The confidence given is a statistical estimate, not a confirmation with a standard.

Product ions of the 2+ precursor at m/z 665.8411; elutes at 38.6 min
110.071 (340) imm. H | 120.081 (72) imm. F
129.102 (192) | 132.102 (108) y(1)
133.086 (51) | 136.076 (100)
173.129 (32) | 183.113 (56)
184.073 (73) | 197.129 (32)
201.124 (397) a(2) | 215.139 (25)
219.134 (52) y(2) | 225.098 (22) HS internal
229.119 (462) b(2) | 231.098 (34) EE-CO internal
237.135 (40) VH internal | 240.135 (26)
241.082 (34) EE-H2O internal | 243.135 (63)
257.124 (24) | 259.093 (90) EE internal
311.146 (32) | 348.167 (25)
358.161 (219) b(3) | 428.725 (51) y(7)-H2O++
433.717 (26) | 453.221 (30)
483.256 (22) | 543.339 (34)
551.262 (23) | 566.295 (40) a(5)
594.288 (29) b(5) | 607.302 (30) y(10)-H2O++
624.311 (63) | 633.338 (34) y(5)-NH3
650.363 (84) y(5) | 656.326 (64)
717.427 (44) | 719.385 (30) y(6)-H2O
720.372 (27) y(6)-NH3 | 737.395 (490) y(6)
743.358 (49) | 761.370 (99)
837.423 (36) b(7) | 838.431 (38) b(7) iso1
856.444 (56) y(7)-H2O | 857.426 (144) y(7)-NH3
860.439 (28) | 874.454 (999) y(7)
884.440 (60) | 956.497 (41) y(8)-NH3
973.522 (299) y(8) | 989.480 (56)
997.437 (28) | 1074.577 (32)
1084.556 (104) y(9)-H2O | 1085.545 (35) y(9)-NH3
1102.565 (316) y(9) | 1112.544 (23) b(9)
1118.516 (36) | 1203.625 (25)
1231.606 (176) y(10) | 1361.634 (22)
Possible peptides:
  VEEVHSRFQSL: secure
Chemical formula: C58H91N17O19 | Precursor mass error: -0.1 ppm | Share of listed intensity explained: 77% | Cleavages seen: 9 of 10 | Protein's organism: Homo sapiens

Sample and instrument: Taxon: Homo sapiens. Conditions of this sample: material: lung tumor tissue; clinical group: non-small cell lung carcinoma; extract: MHC class I immunoprecipitation (W6/32), eluted peptides. A protease was not used on the sample before the peptides were measured. Instrument used: orbitrap.